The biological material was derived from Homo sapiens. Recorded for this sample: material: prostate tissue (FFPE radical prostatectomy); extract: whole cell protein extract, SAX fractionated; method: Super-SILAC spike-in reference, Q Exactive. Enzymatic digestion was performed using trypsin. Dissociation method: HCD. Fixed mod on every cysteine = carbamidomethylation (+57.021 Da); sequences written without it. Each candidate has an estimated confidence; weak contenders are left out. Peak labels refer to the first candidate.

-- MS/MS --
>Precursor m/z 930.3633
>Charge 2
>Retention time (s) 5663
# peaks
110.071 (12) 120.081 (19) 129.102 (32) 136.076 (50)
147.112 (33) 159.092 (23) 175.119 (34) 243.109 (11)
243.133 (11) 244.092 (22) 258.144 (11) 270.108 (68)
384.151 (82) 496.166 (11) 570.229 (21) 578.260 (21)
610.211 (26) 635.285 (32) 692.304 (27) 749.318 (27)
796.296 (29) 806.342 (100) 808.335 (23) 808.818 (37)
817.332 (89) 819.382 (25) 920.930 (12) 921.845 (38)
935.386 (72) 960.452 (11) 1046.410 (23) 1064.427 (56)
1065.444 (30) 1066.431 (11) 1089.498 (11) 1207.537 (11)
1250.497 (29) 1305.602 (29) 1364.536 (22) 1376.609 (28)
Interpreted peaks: [(147.112, "y1"), (578.260, "y6"), (635.285, "y7"), (692.304, "y8"), (749.318, "y9"), (806.342, "y10"), (935.386, "y11"), (1064.427, "y12"), (1250.497, "y13"), (1364.536, "y14"), (817.332, "y17++"), (496.166, "b5"), (610.211, "b6"), (796.296, "b7"), (129.102, "y1-H2O"), (258.144, "y2-H2O"), (1046.410, "y12-H2O"), (808.335, "y17-H2O++"), (808.818, "y17-NH3++"), (921.845, "p-NH3++"), (244.092, "int EGG"), (270.108, "int DPG"), (384.151, "int PGDN"), (570.229, "int PGDNW"), (159.092, "imm W")]
ID: (pyro)-QDPGDNWEEGGGGGGGMEK (confidence 0.99)
PTMs: cyclisation to pyroglutamate on the N-terminus; Monoisotopic mass: 1858.7064 Da; Backbone bonds with an ion: 11 of 18; From protein: Protein CDV3 homolog (CDV3, Q9UKY7); Taxon: Homo sapiens; Order not fixed by the main ion series: Q1-D2, P3-D5, G14-E18